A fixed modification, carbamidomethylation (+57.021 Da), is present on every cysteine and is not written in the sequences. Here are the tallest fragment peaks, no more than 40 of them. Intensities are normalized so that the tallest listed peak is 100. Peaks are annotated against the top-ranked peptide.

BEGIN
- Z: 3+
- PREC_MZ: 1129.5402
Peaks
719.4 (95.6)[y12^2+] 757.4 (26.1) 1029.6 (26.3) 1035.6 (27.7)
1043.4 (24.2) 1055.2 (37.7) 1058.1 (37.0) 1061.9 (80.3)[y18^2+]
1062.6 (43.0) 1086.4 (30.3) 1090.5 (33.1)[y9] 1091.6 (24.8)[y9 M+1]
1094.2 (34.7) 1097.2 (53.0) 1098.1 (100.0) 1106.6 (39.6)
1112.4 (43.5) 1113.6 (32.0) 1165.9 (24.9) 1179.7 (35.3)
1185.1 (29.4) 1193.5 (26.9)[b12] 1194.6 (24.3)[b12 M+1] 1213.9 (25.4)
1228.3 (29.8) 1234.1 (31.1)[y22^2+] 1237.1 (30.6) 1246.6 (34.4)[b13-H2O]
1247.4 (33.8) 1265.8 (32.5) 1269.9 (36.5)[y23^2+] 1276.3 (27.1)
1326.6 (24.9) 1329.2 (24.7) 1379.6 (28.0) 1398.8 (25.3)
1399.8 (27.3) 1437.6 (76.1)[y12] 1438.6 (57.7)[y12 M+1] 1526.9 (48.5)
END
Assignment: YTIIVSATASDAAPLQYLAPYSGCAM[+15.9949]GEFFR - 60%

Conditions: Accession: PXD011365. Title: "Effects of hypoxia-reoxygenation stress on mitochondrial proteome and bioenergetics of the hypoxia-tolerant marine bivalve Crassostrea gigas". This sample is of Magallana gigas origin. The digestion used trypsin. The fragment scans are low resolution (about ±0.5 m/z).